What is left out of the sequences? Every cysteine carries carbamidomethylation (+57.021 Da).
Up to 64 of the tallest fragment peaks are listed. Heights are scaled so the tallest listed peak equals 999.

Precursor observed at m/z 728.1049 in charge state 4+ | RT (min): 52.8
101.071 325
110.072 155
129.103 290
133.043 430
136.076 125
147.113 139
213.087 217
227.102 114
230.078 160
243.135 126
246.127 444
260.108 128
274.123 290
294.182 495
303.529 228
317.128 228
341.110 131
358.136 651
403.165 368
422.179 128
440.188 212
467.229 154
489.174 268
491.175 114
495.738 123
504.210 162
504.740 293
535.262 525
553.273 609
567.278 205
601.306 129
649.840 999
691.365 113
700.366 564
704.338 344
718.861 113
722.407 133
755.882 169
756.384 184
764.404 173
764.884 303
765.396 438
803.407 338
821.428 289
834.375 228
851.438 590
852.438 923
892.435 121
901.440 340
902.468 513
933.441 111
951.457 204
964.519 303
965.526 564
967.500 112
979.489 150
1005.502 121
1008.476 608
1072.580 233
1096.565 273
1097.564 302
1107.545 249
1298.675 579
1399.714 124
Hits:
1. TNHSIPDSVGVCLETPEGNVVHTGDFK (confidence 0.90)
Molecular formula: C124H193N35O44S; Calculated mass: 2908.3661 Da; Precursor mass error: +8.4 ppm; Share of listed intensity explained: 38%; Bonds covered: 11 of 26; From protein: Ribonuclease J (rnj, A0A3D9KJY0); Measured neutral mass: 2908.390 Da; Stretches of unproven order: T1-S4, P6-V9, C12-N19, T23-D25
Peaks accounted for:
- y1, 147.11
- y2, 294.18
- y5, 567.28
- y6, 704.34
- y7, 803.41
- y8, 902.47
- b4, 440.19
- b5, 553.27
- b9, 951.46
- b10, 1008.48
- b10++, 504.74
- b11, 1107.55
- y1-H2O, 129.10
- b4-H2O, 422.18
- b5-H2O, 535.26
- b8-H2O, 834.38
- b9-H2O, 933.44
- b9-H2O++, 467.23
- b10-H2O++, 495.74
- int GVC, 317.13
- int CLE, 403.17
- int CLET, 504.21
- Imm-H, 110.07
- Imm-C(cam), 133.04

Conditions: The analysed material came from Cohnella sp. Experimental condition: strain: 56 VKM B-36720; genome: JAZDQE000000000; material: culture supernatant (secretome); extract: in-gel tryptic digest. Proteins were cut into peptides with trypsin. Note that the data were acquired on Q Exactive HF with HCD fragmentation.